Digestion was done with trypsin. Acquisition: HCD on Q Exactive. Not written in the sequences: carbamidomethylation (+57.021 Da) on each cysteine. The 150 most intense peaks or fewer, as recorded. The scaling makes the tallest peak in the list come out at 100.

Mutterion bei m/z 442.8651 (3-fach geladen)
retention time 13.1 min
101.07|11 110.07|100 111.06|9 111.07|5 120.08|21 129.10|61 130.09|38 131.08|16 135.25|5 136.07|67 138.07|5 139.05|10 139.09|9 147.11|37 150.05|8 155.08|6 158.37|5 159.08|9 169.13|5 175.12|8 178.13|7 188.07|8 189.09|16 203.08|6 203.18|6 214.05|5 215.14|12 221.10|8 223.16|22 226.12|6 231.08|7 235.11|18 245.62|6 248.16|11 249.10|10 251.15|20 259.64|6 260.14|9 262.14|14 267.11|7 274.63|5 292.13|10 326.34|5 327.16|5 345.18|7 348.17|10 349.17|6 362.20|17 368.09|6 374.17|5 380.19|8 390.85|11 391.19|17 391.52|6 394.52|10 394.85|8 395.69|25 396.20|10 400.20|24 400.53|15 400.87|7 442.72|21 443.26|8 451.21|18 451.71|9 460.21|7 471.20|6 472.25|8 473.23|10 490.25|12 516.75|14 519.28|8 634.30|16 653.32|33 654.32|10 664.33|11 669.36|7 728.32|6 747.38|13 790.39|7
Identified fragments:
* 147.11 = y1
* 248.16 = y2
* 362.20 = y3
* 490.25 = y4
* 653.32 = y5
* 327.16 = y5++
* 790.39 = y6
* 395.69 = y6++
* 460.21 = y7++
* 516.75 = y8++
* 129.10 = y1-H2O
* 130.09 = y1-NH3
* 345.18 = y3-NH3
* 472.25 = y4-H2O
* 473.23 = y4-NH3
* 451.21 = y7-H2O++
* 231.08 = b2-CH4SO
* 249.10 = int. EH-H2O
* 267.11 = int. EH
* 292.13 = int. YQ
* 380.19 = int. LEH
* 101.07 = immonium Q
* 110.07 = immonium H
* 136.07 = immonium Y
* 111.07 = immonium H isotope
* 396.20 = y6++ isotope
* 451.71 = y7-H2O++ isotope
Best candidate: M[Oxidation]M[Oxidation]LEHYQNTK
Chance of being right: 0.99
Mods: oxidation on M1 and oxidation on M2
Elemental formula: C55H87N15O19S2
Share of listed intensity explained: 51%
Cleavages seen: 8 of 9
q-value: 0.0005
Precursor neutral mass: 1325.573 Da
Residues the ladder does not order: none